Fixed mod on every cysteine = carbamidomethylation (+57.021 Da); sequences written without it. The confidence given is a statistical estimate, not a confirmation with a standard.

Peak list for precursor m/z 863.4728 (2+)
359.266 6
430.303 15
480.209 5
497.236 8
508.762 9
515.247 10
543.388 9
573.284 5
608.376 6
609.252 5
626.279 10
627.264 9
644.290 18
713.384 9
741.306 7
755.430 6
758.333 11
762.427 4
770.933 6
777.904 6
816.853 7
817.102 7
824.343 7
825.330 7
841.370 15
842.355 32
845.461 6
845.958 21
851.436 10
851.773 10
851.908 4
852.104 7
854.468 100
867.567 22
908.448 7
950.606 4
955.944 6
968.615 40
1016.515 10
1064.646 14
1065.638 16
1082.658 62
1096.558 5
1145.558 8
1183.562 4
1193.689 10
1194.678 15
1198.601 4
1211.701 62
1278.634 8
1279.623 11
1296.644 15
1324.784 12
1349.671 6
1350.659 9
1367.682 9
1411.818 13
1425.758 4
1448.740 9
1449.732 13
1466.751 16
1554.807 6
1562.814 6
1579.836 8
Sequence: ANESLENTPNLLAVLK
Estimated probability: 99%
Mods: none; Formula: C75H128N20O26; Calculated monoisotopic mass: 1724.9309 Da; Precursor mass error: +0.1 ppm; Explained intensity: 78%; Backbone bonds with an ion: 12 of 15; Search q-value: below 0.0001; Protein: Uncharacterized protein SAV1226 (SAV1226, Q99UP2); Residues: 164-179; Precursor neutral mass: 1724.931 Da; Order taken from the database: A1-N2, P9-L11
Annotation: {"359.266": "y3", "430.303": "y4", "497.236": "b5-H2O", "515.247": "b5", "543.388": "y5", "608.376": "int. PNLLAV", "626.279": "b6-H2O", "627.264": "b6-NH3", "644.290": "b6", "741.306": "b7-NH3", "758.333": "b7", "762.427": "y14-NH3++", "770.933": "y14++", "841.370": "b8-H2O", "842.355": "b8-NH3", "854.468": "parent-H2O++", "867.567": "y8", "950.606": "y9-H2O", "968.615": "y9", "1064.646": "y10-H2O", "1065.638": "y10-NH3", "1082.658": "y10", "1183.562": "b11", "1193.689": "y11-H2O", "1194.678": "y11-NH3", "1211.701": "y11", "1278.634": "b12-H2O", "1279.623": "b12-NH3", "1296.644": "b12", "1324.784": "y12", "1349.671": "b13-H2O", "1350.659": "b13-NH3", "1367.682": "b13", "1411.818": "y13", "1448.740": "b14-H2O", "1449.732": "b14-NH3", "1466.751": "b14", "1562.814": "b15-NH3", "1579.836": "b15"}

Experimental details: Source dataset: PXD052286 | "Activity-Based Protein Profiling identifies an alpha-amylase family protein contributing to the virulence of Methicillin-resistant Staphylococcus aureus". The sample was prepared from Staphylococcus aureus. Conditions of this sample: strain: USA300 JE2; material: cells; medium: tryptic soy agar with 100 mM MgCl2; time: 24 h growth; extract: streptavidin enrichment of probe-labelled proteins. Proteins were digested with trypsin. Mass spectrometer LTQ Orbitrap, fragmentation CID.